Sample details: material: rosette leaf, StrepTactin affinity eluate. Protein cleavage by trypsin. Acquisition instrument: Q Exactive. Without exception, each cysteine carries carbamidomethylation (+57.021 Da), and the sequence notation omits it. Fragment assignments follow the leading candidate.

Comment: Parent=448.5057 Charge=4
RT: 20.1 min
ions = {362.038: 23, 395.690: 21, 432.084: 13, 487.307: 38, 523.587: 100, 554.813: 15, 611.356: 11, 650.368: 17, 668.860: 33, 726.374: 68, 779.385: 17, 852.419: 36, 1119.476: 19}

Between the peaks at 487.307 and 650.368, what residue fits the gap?
The gap comes to 163.061. The residue that fits is tyrosine (Y), residue mass 163.063.

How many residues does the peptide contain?
The peptide is 15 residues long.

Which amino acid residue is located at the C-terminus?
Arginine, written R.

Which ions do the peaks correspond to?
{"487.307": "y4+", "650.368": "y5+ +Y", "852.419": "y7+ +SD", "554.813": "y9++ +KK", "611.356": "y10++ +L", "668.860": "y11++ +D", "726.374": "y12++ +D"}

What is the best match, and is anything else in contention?
LLLDDLKKSDYPSKR (0.99)